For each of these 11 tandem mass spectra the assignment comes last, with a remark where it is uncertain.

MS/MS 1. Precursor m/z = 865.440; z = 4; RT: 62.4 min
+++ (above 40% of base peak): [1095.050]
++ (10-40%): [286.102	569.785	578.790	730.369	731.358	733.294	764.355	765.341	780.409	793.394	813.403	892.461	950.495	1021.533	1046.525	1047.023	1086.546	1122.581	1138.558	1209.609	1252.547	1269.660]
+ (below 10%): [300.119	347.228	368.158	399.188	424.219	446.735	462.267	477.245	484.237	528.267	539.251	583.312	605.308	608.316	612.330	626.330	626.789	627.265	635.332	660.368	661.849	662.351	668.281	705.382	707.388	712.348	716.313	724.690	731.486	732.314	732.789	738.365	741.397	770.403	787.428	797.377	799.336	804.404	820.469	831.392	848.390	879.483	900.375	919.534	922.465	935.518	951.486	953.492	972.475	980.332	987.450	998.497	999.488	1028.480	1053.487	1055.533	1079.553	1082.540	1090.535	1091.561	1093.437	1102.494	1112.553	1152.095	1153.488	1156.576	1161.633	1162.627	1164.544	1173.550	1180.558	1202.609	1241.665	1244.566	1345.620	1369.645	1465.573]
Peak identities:
820.47	y7
919.53	y8
1161.63	y10
1046.53	y18^2
1095.05	y19^2
730.37	y19^3
1091.56	y28^3
793.39	b7
892.46	b8
446.74	b8^2
1055.53	b9
528.27	b9^2
1156.58	b10
578.79	b10^2
1269.66	b11
635.33	b11^2
1086.55	y19-17^2
1138.56	b10-18
569.79	b10-18^2
626.33	b11-18^2
1241.67	a11
608.32	int(PREPQ)
707.39	int(PREPQV)
1047.02	y18^2+i
1162.63	y10+i
Rank 1: GQPREPQVYTLPPSQEEMTKNQVSLTC[+57.0215]LVK at M+1
Reliability: 70%
Runners-up: GQPREPQVYTLPPSQ[+0.9840]EEMTKNQVSLTC[+57.0215]LVK 10%; GQPREPQVYTLPPSQEEMTKN[+0.9840]QVSLTC[+57.0215]LVK 5%

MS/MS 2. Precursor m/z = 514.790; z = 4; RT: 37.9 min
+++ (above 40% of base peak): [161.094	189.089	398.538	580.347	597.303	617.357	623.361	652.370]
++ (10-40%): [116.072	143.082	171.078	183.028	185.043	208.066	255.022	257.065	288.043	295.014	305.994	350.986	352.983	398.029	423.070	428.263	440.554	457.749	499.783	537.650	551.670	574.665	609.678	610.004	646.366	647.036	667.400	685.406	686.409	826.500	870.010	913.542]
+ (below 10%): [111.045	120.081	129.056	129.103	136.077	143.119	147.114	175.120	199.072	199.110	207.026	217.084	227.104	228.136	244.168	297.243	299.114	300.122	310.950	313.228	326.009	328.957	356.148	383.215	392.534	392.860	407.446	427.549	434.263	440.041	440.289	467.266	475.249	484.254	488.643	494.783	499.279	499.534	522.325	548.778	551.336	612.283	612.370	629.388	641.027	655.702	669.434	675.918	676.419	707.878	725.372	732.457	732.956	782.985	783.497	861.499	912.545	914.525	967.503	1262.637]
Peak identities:
147.11	y1
675.92	y10^2
732.46	y11^2
488.64	y11^3
782.99	y12^2
522.33	y12^3
826.50	y13^2
551.34	y13^3
870.01	y14^2
580.35	y14^3
623.36	y15^3
652.37	y16^3
189.09	b2
129.10	y1-18
667.40	y10-17^2
861.50	y14-17^2
171.08	b2-18
300.12	b3-18
161.09	a2
120.08	F immonium
136.08	Y immonium
551.67	y13^3+i
676.42	y10^2+i
732.96	y11^2+i
Rank 1: TSESSTILVVRYRRNFK
Reliability: 98%
Modified residues: none | Cleavages seen: 8 of 16 | Order taken from the database: L8-F16

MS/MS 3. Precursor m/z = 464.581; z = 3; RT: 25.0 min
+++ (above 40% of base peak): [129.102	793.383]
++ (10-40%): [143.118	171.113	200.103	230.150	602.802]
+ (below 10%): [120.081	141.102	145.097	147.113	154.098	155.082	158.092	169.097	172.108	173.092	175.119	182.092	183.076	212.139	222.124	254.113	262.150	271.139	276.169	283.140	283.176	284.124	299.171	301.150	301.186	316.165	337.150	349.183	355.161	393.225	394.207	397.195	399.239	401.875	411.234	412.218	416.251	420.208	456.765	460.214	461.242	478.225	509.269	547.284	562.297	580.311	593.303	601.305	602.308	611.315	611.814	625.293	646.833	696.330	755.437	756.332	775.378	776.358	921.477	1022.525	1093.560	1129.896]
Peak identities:
175.12	y1
262.15	y2
349.18	y3
478.23	y4
625.29	y5
696.33	y6
793.38	y7
397.20	y7^2
921.48	y8
461.24	y8^2
1022.53	y9
1093.56	y10
547.28	y10^2
611.32	y11^2
646.83	y12^2
171.11	b2
299.17	b3
158.09	y1-17
460.21	y4-18
775.38	y7-18
776.36	y7-17
602.31	y11-18^2
602.80	y11-17^2
143.12	a2
141.10	int(PA-28)
145.10	int(AT-28)
155.08	int(AT-18)
169.10	int(PA)
172.11	int(AQ-28)
173.09	int(AT)
200.10	int(AQ)
212.14	int(TK-18)
230.15	int(TK)
271.14	int(AQA)
283.14	int(QAT-18)
283.18	int(ATK-18)
301.15	int(QAT)
301.19	int(ATK)
316.17	int(PAF)
120.08	F immonium
611.81	y11^2+i
Rank 1: VAQATKPAFESSR
Reliability: 99%
Modified residues: none | Cleavages seen: 12 of 12 | Order taken from the database: none

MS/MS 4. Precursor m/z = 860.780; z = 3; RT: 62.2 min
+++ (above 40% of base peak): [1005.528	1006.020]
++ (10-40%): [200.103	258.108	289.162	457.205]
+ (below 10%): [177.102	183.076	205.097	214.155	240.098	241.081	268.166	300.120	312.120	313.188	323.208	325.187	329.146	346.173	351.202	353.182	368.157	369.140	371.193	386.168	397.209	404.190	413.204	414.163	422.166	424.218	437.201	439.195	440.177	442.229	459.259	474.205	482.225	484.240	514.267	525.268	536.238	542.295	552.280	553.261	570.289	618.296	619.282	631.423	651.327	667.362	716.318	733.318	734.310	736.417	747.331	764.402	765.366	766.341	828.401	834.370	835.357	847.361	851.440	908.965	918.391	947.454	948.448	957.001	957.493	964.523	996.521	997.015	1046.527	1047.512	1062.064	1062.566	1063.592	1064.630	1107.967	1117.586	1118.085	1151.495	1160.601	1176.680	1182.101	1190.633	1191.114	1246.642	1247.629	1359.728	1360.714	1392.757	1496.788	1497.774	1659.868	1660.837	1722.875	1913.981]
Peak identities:
289.16	y2
404.19	y3
619.28	y5
734.31	y6
835.36	y7
948.45	y8
1047.51	y9
1160.60	y10
1247.63	y11
1360.71	y12
1497.77	y13
1660.84	y14
908.97	y16^2
1913.98	y17
957.49	y17^2
1006.02	y18^2
1062.57	y19^2
1191.11	y21^2
200.10	b2
329.15	b3
457.21	b4
570.29	b5
764.40	b7
997.02	y18-18^2
1117.59	y20-18^2
1118.09	y20-17^2
1182.10	y21-18^2
1246.64	y22-17^2
183.08	b2-17
312.12	b3-17
439.20	b4-18
440.18	b4-17
552.28	b5-18
553.26	b5-17
542.30	a5
240.10	int(QE-18)
258.11	int(QE)
351.20	int(PPGV)
353.18	int(EQI-18)
368.16	int(QEQ-18)
371.19	int(EQI)
386.17	int(QEQ)
514.27	int(PPGVY)
651.33	int(PPGVYH)
667.36	int(PGVYHI)
Rank 1: AQEQIPPGVYHISLVLTDSQN[+0.9840]NR
Reliability: 85%
Modified residues: deamidation on N21 | Cleavages seen: 18 of 22 | Order taken from the database: A1-Q2, G8-V9, S19-Q20, N22-R23

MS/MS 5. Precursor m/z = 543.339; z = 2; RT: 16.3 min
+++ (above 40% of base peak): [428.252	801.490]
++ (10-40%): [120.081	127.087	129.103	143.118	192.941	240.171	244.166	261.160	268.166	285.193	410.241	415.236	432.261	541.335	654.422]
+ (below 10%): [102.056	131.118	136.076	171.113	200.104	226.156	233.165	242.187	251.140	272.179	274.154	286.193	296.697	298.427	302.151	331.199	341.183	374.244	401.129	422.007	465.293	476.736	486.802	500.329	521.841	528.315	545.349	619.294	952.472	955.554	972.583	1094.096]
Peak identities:
244.17	y2
331.20	y3
428.25	y4
541.34	y5
654.42	y6
801.49	y7
465.29	y8^2
285.19	b2
432.26	b3
545.35	b4
226.16	y2-18
410.24	y4-18
268.17	b2-17
415.24	b3-17
528.32	b4-17
129.10	a1
233.17	int(FI-28)
261.16	int(FI)
374.24	int(FII)
120.08	F immonium
Rank 1: [+43.0058]-LKFIIPSPK
Reliability: 95%
Modified residues: carbamylation on the N-terminus | Cleavages seen: 7 of 8 | Order taken from the database: P8-K9

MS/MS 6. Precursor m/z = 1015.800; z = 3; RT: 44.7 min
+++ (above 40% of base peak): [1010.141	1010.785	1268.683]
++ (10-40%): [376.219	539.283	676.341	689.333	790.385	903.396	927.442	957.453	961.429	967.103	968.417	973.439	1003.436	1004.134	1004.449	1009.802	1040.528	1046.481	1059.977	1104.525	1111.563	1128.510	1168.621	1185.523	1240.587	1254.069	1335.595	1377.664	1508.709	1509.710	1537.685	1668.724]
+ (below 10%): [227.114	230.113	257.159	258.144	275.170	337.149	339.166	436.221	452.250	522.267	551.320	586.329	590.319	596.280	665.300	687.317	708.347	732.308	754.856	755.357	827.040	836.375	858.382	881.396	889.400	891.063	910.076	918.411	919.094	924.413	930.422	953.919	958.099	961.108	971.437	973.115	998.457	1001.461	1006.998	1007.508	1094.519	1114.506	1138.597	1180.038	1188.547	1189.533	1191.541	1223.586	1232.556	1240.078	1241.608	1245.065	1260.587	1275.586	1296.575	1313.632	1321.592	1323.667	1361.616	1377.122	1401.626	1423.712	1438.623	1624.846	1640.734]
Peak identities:
275.17	y2
376.22	y3
539.28	y4
676.34	y5
790.39	y6
927.44	y7
1040.53	y8
1111.56	y9
1377.66	y11
689.33	y11^2
1508.71	y12
754.86	y12^2
971.44	y16^2
1180.04	y20^2
1401.63	y23^2
687.32	b5
858.38	b7
957.45	b8
1104.53	b9
1191.54	b10
596.28	b10^2
1438.62	b12
1537.69	b13
1668.72	b14
903.40	b15^2
1003.44	b17^2
1059.98	b18^2
1128.51	b19^2
1185.52	b20^2
1254.07	b21^2
1335.60	b22^2
257.16	y2-18
258.14	y2-17
1223.59	y10-17
227.11	b2-17
1640.73	a14
1009.80	parent-18^3
230.11	int(TQ)
755.36	y12^2+i
1010.14	parent-18^3+i
1509.71	y12+i
Rank 1: SRWQEGNVFSC[+57.0215]SVMHEALHNHYTQK
Reliability: 55%
Runners-up: SRWQQ[+0.9840]GNVFSC[+57.0215]SVMHEALHNHYTQK 15%; SRWQ[+0.9840]QGNVFSC[+57.0215]SVMHEALHNHYTQK 15%

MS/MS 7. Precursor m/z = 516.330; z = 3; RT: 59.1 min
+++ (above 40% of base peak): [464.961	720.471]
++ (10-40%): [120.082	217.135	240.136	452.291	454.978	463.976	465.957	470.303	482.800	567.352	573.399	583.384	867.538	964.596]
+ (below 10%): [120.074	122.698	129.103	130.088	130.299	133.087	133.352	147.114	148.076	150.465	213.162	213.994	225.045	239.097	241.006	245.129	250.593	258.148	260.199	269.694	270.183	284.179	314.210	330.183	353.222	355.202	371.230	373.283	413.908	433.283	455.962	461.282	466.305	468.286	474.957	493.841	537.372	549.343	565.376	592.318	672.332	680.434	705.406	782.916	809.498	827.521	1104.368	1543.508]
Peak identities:
147.11	y1
260.20	y2
373.28	y3
573.40	y5
720.47	y6
867.54	y7
964.60	y8
482.80	y8^2
258.15	b2
371.23	b3
470.30	b4
583.38	b5
680.43	b6
827.52	b7
129.10	y1-18
130.09	y1-17
240.14	b2-18
353.22	b3-18
452.29	b4-18
565.38	b5-18
809.50	b7-18
213.16	int(IV)
217.14	int(PF-28)
245.13	int(PF)
314.21	int(SLL)
461.28	int(FSLL)
592.32	int(PFFSL)
705.41	int(PFFSLL)
120.08	F immonium
Rank 1: EKIVIPFFSLLIK
Reliability: 99%
Modified residues: none | Cleavages seen: 10 of 12 | Order taken from the database: E1-K2, S9-L10

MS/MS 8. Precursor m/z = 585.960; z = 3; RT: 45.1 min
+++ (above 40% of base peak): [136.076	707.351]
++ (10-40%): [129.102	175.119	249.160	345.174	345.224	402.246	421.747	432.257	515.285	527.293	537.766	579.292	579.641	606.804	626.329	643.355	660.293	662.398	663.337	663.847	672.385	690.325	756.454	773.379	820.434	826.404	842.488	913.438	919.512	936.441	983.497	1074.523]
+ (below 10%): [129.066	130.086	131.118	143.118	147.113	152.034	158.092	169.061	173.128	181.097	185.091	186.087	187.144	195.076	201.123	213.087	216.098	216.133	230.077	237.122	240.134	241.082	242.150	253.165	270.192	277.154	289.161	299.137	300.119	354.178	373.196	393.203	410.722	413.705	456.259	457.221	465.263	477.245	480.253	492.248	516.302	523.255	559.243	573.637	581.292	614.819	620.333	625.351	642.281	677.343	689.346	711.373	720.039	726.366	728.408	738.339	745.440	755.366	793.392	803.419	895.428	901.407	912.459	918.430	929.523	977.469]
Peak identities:
175.12	y1
432.26	y4
579.29	y5
707.35	y6
354.18	y6^2
820.43	y7
410.72	y7^2
983.50	y8
492.25	y8^2
230.08	b2
559.24	b5
660.29	b6
773.38	b7
936.44	b8
158.09	y1-17
270.19	y2-18
643.36	y6-64
689.35	y6-18
690.33	y6-17
345.17	y6-18^2
642.28	b6-18
755.37	b7-18
918.43	b8-18
136.08	Y immonium
Rank 1: DNSKNTLYLQM[+15.9949]GSLR
Reliability: 99%
Modified residues: oxidation on M11 | Cleavages seen: 9 of 14 | Order taken from the database: D1-N2, S3-N5, G12-L14

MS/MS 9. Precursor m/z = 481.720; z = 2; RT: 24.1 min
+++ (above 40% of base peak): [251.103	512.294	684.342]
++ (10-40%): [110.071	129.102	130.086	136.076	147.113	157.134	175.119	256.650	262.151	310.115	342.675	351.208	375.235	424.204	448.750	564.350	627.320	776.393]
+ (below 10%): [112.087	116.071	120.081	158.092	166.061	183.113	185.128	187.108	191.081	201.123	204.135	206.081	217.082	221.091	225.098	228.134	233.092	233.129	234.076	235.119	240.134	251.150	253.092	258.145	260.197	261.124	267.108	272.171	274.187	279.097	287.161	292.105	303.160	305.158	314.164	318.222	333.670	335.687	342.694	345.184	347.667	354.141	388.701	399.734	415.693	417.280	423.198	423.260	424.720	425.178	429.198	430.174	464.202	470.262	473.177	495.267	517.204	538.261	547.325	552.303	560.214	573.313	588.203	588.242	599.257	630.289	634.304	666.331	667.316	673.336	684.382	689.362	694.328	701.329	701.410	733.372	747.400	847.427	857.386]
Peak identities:
175.12	y1
262.15	y2
375.24	y3
512.29	y4
256.65	y4^2
627.32	y5
314.16	y5^2
684.34	y6
342.68	y6^2
424.20	y7^2
279.10	b2
588.20	b5
158.09	y1-17
495.27	y4-17
305.16	y5-18^2
666.33	y6-18
667.32	y6-17
333.67	y6-18^2
415.69	y7-17^2
251.10	a2
183.11	int(LS-18)
201.12	int(LS)
221.09	int(YG)
225.10	int(DH-28)
251.15	int(HL)
253.09	int(DH)
310.12	int(GDH)
423.20	int(GDHL)
473.18	int(YGDH)
110.07	H immonium
112.09	R-17 immonium
136.08	Y immonium
Rank 1: DYGDHLSR
Reliability: 99%
Modified residues: none | Cleavages seen: 7 of 7 | Order taken from the database: none

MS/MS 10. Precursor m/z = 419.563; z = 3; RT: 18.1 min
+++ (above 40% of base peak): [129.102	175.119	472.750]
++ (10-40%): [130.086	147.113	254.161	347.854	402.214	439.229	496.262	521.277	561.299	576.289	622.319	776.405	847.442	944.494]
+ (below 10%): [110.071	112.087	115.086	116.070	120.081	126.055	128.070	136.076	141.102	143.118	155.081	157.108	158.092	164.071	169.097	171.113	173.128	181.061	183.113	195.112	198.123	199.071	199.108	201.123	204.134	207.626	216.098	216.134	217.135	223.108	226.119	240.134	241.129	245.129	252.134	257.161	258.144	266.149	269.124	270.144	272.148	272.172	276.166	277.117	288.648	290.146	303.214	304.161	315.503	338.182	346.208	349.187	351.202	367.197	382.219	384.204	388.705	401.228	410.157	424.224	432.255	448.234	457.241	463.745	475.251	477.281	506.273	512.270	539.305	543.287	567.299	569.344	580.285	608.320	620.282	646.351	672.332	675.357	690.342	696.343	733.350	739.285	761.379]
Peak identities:
175.12	y1
276.17	y2
439.23	y3
576.29	y4
288.65	y4^2
675.36	y5
338.18	y5^2
776.41	y6
388.71	y6^2
847.44	y7
424.22	y7^2
944.49	y8
472.75	y8^2
315.50	y8^3
521.28	y9^2
347.85	y9^3
216.13	b2
157.11	y1-18
158.09	y1-17
463.75	y8-18^2
512.27	y9-18^2
198.12	b2-18
199.11	b2-17
252.13	int(PAT-18)
266.15	int(PPA)
270.14	int(PAT)
367.20	int(PPAT)
506.27	int(PATVH)
110.07	H immonium
112.09	R-17 immonium
136.08	Y immonium
Rank 1: SKPPATVHYTR
Reliability: 99%
Modified residues: none | Cleavages seen: 9 of 10 | Order taken from the database: S1-K2

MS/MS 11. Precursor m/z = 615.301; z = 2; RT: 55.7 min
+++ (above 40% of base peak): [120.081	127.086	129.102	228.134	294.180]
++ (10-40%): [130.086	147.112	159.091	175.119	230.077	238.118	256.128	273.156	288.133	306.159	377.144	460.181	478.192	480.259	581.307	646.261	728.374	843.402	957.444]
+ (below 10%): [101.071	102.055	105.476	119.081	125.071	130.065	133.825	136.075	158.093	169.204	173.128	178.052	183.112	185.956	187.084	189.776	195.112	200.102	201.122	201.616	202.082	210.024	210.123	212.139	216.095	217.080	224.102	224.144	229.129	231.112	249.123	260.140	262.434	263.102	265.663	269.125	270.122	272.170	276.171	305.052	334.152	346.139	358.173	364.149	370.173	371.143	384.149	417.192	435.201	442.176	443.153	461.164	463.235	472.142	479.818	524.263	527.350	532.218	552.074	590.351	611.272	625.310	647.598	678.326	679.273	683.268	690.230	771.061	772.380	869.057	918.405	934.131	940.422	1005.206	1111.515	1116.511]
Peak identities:
147.11	y1
294.18	y2
480.26	y3
581.31	y4
728.37	y5
843.40	y6
957.44	y7
273.16	b2
129.10	y1-18
130.09	y1-17
276.17	y2-18
463.24	y3-17
940.42	y7-17
256.13	b2-17
370.17	b3-17
918.41	b7-18
346.14	int(DFT-18)
358.17	int(KND)
364.15	int(DFT)
377.14	int(NDF)
417.19	int(FTW-18)
435.20	int(FTW)
478.19	int(NDFT)
120.08	F immonium
159.09	W immonium
Rank 1: [+43.0058]-TKNDFTWFK
Reliability: 95%
Modified residues: carbamylation on the N-terminus | Cleavages seen: 7 of 8 | Order taken from the database: T1-K2

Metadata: Species sampled: Homo sapiens. Digestion protease: trypsin. The peptide ions were fragmented by HCD.